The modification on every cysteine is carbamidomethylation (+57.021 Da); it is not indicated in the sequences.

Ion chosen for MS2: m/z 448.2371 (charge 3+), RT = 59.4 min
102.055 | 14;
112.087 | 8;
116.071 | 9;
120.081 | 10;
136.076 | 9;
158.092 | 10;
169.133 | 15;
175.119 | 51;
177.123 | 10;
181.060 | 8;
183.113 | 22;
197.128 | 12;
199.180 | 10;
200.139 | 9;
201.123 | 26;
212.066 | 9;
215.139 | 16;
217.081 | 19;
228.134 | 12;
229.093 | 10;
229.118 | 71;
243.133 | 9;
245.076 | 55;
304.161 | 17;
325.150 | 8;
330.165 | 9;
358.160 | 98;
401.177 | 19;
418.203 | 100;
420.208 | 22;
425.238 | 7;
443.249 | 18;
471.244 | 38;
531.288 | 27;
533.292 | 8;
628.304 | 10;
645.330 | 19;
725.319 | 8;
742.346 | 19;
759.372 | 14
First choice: IDEIINNLNER (prob. 0.99)
Mods: none; Elemental formula: C56H95N17O21; Calculated monoisotopic mass: 1341.6888 Da; Protein match: Bm10631 (17DIII, Q71TT6); Protein positions: 138-148; Precursor neutral mass: 1341.689 Da; Residues the ladder does not order: I1-D2
Fragment assignments:
102.055: imm(E)
112.087: imm(R-NH3)
158.092: y1-NH3
175.119: y1
200.139: internal IN-CO
201.123: a2
215.139: internal EI-CO
217.081: internal DE-CO
228.134: internal IN
229.093: internal NN
229.118: b2
243.133: internal EI
245.076: internal DE
304.161: y2
330.165: a3
358.160: b3
401.177: y3-NH3
418.203: y3
443.249: a4
471.244: b4
531.288: y4
628.304: y5-NH3
645.330: y5
742.346: y6-NH3
759.372: y6

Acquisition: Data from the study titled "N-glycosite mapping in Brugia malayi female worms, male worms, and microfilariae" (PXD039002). The sample material stems from Brugia malayi. The study maps N-linked glycosylation sites across the proteome of the filarial parasite Brugia malayi at three host stages: adult female worms, adult male worms and microfilariae. Tryptic peptides were deglycosylated with PNGase F in 18O water, either without enrichment (total) or after Fbs1-GYR enrichment of N-glycopeptides. Each stage sample was a pooled lysate analysed in technical triplicate. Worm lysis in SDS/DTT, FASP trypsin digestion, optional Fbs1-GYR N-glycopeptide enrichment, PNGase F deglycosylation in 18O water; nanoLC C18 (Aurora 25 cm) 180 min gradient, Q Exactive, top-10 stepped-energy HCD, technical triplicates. Proteins were cut into peptides with trypsin. MS2 spectra: HCD, acquired on Q Exactive.